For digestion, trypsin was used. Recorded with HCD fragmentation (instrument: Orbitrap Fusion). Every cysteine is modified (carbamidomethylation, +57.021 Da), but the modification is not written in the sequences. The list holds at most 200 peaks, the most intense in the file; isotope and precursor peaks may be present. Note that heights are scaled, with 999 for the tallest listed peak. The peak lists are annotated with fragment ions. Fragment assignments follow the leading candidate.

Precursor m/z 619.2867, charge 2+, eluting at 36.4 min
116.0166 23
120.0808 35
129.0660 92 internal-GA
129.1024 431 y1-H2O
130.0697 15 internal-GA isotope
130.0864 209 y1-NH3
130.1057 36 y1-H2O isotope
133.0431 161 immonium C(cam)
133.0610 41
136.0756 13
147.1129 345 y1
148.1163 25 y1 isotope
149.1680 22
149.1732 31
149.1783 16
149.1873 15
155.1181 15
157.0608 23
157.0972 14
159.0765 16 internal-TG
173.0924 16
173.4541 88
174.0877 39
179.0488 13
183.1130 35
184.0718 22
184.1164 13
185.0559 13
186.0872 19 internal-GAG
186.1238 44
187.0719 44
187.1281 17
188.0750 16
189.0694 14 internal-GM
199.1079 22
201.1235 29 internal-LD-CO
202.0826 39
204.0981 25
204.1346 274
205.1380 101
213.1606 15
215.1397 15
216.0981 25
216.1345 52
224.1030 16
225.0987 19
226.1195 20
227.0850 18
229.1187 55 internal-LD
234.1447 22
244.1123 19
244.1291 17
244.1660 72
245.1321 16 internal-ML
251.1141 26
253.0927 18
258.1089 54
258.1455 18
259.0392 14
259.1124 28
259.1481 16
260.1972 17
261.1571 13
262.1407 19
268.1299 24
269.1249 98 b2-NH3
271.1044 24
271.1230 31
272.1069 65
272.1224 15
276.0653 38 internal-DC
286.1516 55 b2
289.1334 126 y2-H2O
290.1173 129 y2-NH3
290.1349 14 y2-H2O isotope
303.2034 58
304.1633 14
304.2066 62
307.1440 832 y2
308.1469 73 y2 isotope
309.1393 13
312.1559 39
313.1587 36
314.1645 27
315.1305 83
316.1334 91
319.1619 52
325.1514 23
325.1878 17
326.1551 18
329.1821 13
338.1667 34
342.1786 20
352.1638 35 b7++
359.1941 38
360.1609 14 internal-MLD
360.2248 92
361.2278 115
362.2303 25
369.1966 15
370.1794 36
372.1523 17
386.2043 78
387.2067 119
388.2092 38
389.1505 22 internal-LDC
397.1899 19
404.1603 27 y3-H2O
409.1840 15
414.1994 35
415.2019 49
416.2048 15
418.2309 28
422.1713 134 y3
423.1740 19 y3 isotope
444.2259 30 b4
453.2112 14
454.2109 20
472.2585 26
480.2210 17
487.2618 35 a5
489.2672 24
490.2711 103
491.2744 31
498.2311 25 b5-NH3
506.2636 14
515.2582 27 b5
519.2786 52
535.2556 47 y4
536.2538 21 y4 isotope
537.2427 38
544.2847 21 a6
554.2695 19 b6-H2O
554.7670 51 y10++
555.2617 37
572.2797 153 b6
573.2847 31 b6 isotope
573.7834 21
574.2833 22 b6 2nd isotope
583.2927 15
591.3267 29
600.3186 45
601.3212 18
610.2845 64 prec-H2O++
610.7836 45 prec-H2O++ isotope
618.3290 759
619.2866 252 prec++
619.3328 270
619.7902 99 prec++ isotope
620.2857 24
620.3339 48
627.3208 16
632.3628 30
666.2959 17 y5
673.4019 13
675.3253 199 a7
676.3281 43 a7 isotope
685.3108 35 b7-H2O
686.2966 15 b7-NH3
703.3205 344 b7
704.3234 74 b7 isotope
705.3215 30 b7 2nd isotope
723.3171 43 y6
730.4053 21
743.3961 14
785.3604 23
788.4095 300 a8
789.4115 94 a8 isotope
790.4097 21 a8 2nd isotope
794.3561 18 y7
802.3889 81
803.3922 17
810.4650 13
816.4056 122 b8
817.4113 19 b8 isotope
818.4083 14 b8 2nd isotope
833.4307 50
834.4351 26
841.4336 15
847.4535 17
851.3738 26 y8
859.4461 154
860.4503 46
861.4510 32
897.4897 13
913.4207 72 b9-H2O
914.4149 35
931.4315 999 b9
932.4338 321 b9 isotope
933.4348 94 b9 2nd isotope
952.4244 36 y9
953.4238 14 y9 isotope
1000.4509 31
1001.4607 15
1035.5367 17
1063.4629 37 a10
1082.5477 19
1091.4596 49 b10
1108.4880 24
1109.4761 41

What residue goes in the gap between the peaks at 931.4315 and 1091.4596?
The gap comes to 160.0281. The residue that fits is cysteine (C) with carbamidomethylation, residue mass 160.0306.

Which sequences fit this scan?
ERTGAGMLDCK
Match probability: 99%
Probable second peptide in the scan: NSSTSQITVDGK (2+, m/z 618.81): 202.08 b2, 204.13 y2, 319.16 y3, 418.23 y4, 519.28 y5, 632.36 y6, 847.45 y8, 1035.54 y10